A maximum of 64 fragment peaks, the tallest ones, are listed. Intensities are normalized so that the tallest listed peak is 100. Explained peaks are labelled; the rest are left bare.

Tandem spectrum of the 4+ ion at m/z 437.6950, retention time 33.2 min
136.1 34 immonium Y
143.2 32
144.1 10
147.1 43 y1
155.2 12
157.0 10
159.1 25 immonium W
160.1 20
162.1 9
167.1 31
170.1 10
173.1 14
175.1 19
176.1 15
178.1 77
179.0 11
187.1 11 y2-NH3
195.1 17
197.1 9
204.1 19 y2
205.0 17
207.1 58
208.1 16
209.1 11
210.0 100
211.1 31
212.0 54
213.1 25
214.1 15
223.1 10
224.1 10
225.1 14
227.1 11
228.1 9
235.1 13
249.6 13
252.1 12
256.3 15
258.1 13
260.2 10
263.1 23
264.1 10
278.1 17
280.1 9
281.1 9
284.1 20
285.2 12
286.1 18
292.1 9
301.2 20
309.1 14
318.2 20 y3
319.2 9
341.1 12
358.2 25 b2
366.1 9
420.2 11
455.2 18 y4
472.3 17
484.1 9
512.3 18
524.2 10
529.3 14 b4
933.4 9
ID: (cam)-YHGNAGDSFTWHNGK, tentative; or YH(cam)GNAGDSFTWHNGK, doubtful; or YHGNAGDSFTWH(cam)NGK, doubtful
Measured neutral mass: 1746.751 Da

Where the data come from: Proteins were digested with trypsin. Fragmentation method: HCD. Expect fragment mass errors of up to 0.5 m/z.